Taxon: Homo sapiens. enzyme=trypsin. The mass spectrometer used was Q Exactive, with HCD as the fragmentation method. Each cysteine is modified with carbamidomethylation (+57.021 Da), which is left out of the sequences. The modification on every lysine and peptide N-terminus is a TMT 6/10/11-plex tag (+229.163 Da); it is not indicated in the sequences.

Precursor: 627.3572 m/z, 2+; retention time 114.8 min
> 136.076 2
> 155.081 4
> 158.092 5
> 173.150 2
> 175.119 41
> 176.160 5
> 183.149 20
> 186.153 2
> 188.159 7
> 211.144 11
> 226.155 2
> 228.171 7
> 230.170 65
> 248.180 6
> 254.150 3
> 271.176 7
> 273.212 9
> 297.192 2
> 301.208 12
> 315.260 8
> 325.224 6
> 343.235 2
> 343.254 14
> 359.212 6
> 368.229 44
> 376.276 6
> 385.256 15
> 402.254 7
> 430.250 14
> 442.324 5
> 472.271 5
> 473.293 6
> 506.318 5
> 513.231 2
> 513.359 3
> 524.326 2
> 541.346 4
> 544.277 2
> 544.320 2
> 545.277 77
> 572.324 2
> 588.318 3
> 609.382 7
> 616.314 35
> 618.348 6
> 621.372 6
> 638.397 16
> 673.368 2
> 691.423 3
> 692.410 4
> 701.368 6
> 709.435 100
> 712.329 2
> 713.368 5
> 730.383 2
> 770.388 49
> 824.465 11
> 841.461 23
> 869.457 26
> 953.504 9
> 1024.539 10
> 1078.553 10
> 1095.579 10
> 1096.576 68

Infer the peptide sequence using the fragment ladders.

Neutral mass 1252.700 Da (precursor m/z 627.3572, 2+).

y ladder, read from the C-terminal end, beginning with water plus a proton (19.018):
y1 175.119: +156.101 = R
y3 385.256: +210.137 = a gap (could be L/I + P, in either order)
y? 541.346: +156.090 = a gap (could be R, or G + V, in either order)
y? 638.397: +97.051 = P
y? 709.435: +71.038 = A
y? 824.465: +115.030 = D
y? 953.504: +129.039 = E
From the final y ion to the full peptide (MH+): 300.20 = A with the terminal +229.16

Reading the b ions from the N-terminus, with a proton (1.007) as the start:
b1 301.208: +300.201 = A with the terminal +229.16
b2 430.250: +129.042 = E
b3 545.277: +115.027 = D
b4 616.314: +71.037 = A
b5 713.368: +97.054 = P
b6 770.388: +57.020 = G
b7 869.457: +99.069 = V
Between the last b ion and the whole peptide (MH+ - H2O): 366.24 = an unread stretch

From these steps alone: AEDAPGV(210.137 Da)R.

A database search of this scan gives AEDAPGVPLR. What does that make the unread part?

PL weighs 210.137, for the gap of 210.137.
Whole peptide: calculated 1252.698 Da, measured 1252.700.

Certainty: high
Fragment assignments: 709.435 (y7), 545.277 (b3), 230.170 (tag ion), 770.388 (b6), 368.229 (y3-NH3), 175.119 (y1), 616.314 (b4), 869.457 (b7), 841.461 (a7), 183.149 (internal PL-CO), 638.397 (y6), 385.256 (y3), 430.250 (b2), 301.208 (b1), 211.144 (internal PL), 824.465 (y8), 273.212 (a1), 953.504 (y9), 271.176 (y5(2+)), 402.254 (a2), 618.348 (precursor-H2O(2+)), 621.372 (y6-NH3), 158.092 (y1-NH3), 713.368 (b5), 155.081 (internal PG), 692.410 (y7-NH3), 541.346 (y5), 254.150 (internal PGV), 588.318 (a4)